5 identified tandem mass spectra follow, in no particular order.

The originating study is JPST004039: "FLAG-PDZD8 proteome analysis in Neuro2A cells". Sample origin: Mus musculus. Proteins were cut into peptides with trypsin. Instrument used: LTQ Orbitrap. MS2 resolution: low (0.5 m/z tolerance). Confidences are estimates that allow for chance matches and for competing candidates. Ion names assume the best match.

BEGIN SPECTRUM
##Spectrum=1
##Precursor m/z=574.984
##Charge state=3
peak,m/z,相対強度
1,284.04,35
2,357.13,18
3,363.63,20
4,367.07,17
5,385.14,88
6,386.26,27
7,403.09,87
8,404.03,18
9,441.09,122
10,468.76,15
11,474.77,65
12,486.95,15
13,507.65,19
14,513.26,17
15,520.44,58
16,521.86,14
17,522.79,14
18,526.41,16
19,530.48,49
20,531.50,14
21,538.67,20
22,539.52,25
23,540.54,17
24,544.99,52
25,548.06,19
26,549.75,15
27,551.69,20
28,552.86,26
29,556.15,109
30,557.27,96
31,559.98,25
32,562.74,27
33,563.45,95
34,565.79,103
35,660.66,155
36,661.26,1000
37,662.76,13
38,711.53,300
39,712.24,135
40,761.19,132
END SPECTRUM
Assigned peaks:
| m/z | ion |
|---|---|
| 520.44 | y9(2+) |
| 556.15 | y10(2+) +A |
| 661.26 | y12(2+) +PL |
| 441.09 | y12(3+) |
| 711.53 | y13(2+) +T |
| 474.77 | y13(3+) |
| 761.19 | y14(2+) +V |
| 403.09 | b4 |
| 284.04 | b3-18 |
| 385.14 | b4-18 |
| 404.03 | b4 M+1 |
Best hit: N(deam)SVTPLASPEPTKKPR
Assignment confidence: very likely
PTMs: deamidation on N1 | Calculated monoisotopic mass: 1721.9312 Da | Protein match: 6-phosphofructo-2-kinase/fructose-2, 6-biphosphatase 3 splice variant 2 (Pfkfb3, A7UAK5) | Position in protein: 489-504 | Order taken from the database: N1-S2, P5-L6, S8-R16

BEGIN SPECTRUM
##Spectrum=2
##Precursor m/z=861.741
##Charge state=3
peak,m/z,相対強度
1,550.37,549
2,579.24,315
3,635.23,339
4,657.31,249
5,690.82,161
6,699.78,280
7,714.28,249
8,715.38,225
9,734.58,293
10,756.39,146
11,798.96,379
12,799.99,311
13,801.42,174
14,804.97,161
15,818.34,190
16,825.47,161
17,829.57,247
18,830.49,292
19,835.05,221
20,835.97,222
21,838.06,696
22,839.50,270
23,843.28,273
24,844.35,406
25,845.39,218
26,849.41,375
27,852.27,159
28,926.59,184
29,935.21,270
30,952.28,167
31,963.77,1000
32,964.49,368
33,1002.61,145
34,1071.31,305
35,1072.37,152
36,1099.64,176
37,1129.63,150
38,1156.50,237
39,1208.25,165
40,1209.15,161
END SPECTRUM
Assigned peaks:
| m/z | ion |
|---|---|
| 1002.61 | y9 |
| 1099.64 | y10 +P |
| 550.37 | y10(2+) |
| 1156.50 | y11 +G |
| 699.78 | y13(2+) +EL |
| 829.57 | y16(2+) +GSD |
| 935.21 | y18(2+) +PN |
| 963.77 | y19(2+) +G |
| 1071.31 | y21(2+) +SK |
| 838.06 | y25(3+) |
| 714.28 | b8 |
| 839.50 | b18(2+) |
| 964.49 | b11-18 |
| 830.49 | b18-18(2+) |
| 657.31 | b7 or b14(2+) |
Best hit: APSADSKGPNGSDELGPPKNQSDSAR selected as M+1
Assignment confidence: very likely
PTMs: none | Calculated monoisotopic mass: 2581.2005 Da | Protein match: ORC ubiquitin ligase 1 (Obi1, Q8K2Y0) | Position in protein: 274-299 | Order taken from the database: P2-D5, S6-K7, P9-N10, G11-D13, E14-L15, K19-R26

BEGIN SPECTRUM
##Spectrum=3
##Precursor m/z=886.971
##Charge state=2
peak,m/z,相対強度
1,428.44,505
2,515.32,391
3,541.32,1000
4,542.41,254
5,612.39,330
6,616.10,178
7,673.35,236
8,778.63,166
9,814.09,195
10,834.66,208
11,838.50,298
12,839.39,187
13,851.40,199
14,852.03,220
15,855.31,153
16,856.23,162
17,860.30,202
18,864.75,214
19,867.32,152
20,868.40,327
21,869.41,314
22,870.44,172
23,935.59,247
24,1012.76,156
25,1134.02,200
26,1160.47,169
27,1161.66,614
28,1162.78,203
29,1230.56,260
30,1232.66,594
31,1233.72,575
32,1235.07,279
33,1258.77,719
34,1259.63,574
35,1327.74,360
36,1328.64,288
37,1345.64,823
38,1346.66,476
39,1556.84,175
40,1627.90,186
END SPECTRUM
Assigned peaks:
| m/z | ion |
|---|---|
| 428.44 | y4 |
| 515.32 | y5 +S |
| 935.59 | y8 +C(pam)FV |
| 1161.66 | y10 +PE |
| 1232.66 | y11 +A |
| 541.32 | b5 |
| 612.39 | b6 +A |
| 838.50 | b8 +PE |
| 1258.77 | b11 +C(pam)FV |
| 1345.64 | b12 +S |
| 673.35 | b12(2+) |
| 778.63 | b14(2+) +PL |
| 814.09 | b15(2+) +A |
| 1327.74 | b12-18 |
| 542.41 | b5 M+1 |
| 839.39 | b8 M+1 |
| 1162.78 | y10 M+1 |
| 1233.72 | y11 M+1 |
| 1259.63 | b11 M+1 |
| 1346.66 | b12 M+1 |
Best hit: LVRGDAPEC(pam)FVSPLAK
Assignment confidence: very likely
PTMs: propionamide on C9 | Calculated monoisotopic mass: 1771.9291 Da | Protein match: Monofunctional C1-tetrahydrofolate synthase, mitochondrial (Mthfd1l, Q3V3R1) | Position in protein: 189-204 | Order taken from the database: L1-D5, P7-E8, C9-V11, P13-L14

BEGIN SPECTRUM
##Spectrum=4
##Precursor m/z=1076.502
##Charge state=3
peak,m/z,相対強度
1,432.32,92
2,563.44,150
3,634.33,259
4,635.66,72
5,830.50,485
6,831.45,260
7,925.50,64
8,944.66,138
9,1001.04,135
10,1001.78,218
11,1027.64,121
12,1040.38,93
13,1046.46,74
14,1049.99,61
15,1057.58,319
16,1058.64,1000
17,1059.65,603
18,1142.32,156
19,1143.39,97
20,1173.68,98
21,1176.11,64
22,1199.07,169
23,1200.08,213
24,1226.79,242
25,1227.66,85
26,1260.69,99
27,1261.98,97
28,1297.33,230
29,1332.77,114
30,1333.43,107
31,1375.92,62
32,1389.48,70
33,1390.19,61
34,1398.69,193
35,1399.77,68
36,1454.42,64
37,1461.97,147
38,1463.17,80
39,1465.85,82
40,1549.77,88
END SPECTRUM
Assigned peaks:
| m/z | ion |
|---|---|
| 432.32 | y3 +QER |
| 563.44 | y4 +M |
| 634.33 | y5 +A |
| 830.50 | y7 +PV |
| 944.66 | y8 +N |
| 1058.64 | y10 +GG |
| 1173.68 | y11 +D |
| 1260.69 | y12 +S |
| 1001.04 | y21(2+) |
| 1226.79 | b12 |
| 1465.85 | b15 +PAA |
| 1027.64 | b22(2+) |
| 1142.32 | b25(2+) +DGG |
| 1199.07 | b26(2+) +N |
| 1297.33 | b28(2+) +PV |
| 1332.77 | b29(2+) +A |
| 925.50 | b9-18 |
| 1389.48 | b30-18(2+) |
| 1461.97 | y14 or b31(2+) |
| 831.45 | y7 M+1 |
| 1059.65 | y10 M+1 |
| 1227.66 | b12 M+1 |
Best hit: LAKVEGEESPADPAAAAASSNSDGGNPVAMQER selected as M+1
Assignment confidence: very likely
PTMs: none | Calculated monoisotopic mass: 3225.4844 Da | Protein match: Protein phosphatase 1B (Ppm1b, Q99NF7) | Position in protein: 420-452 | Order taken from the database: L1-D12, P13-A15, A16-N21, P27-V28, Q31-R33

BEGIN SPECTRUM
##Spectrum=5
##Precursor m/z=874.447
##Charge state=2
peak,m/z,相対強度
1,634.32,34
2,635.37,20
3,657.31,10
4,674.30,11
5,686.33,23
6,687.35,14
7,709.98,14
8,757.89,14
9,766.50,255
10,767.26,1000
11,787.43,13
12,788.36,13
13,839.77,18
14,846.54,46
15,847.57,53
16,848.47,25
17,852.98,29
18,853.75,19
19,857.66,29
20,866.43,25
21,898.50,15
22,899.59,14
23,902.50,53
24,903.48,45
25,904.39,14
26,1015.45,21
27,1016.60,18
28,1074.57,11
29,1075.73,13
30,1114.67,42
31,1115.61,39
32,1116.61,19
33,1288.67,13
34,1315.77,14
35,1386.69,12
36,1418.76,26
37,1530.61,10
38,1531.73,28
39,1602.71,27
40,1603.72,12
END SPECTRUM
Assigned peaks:
| m/z | ion |
|---|---|
| 634.32 | y5 |
| 846.54 | y7 +LV |
| 1531.73 | y13 |
| 766.50 | y13(2+) |
| 902.50 | b8 |
| 1015.45 | b9 +L |
| 1114.67 | b10 +V |
Best hit: TDTRAEIDLVC(pam)ELAK
Assignment confidence: very likely
PTMs: propionamide on C11 | Calculated monoisotopic mass: 1746.8822 Da | Protein match: Monofunctional C1-tetrahydrofolate synthase, mitochondrial (Mthfd1l, Q3V3R1) | Position in protein: 803-817 | Order taken from the database: T1-D2, T3-D8, C11-K15